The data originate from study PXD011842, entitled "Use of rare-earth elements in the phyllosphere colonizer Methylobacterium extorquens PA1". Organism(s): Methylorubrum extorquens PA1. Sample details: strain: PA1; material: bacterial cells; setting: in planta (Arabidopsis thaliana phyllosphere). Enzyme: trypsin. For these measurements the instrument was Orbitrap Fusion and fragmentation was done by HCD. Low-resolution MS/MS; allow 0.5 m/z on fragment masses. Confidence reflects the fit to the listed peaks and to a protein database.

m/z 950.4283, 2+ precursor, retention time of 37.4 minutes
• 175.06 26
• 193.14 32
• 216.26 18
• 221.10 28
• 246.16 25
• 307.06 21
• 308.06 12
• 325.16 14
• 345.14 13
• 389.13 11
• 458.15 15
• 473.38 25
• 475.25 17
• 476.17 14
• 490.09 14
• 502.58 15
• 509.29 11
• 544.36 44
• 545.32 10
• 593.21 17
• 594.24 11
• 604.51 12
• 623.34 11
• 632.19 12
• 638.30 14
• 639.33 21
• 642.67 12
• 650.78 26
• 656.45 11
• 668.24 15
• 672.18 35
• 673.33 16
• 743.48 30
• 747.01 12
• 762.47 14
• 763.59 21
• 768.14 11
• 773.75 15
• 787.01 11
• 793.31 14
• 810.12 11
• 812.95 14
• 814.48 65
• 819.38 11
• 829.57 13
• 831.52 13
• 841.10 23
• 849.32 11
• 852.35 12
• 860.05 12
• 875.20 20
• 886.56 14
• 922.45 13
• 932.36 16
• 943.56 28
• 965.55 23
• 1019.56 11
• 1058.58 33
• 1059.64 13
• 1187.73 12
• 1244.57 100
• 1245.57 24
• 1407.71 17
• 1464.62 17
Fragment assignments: y1 +R = 175.06; y2 +A = 246.16; y3 +V = 345.14; y4 +Q = 473.38; y5 +A = 544.36; y7 +AQ = 743.48; y8 +A = 814.48; y9 +E = 943.56; y10 +D = 1058.58; y11 +E = 1187.73; y12 +G = 1244.57; y13 +Y = 1407.71; y14 +G = 1464.62; b2 +GY = 221.10; b5-H2O = 475.25; b6-H2O = 638.30; b6-NH3 = 639.33; a2 = 193.14; y5 M+1 = 545.32; y10 M+1 = 1059.64; y12 M+1 = 1245.57
Proposed sequence: GYSQGYGEDEAAQAQVAR (0.99)
Elemental formula: C79H118N24O31; Bond coverage: 14 of 17; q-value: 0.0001; Precursor neutral mass: 1898.842 Da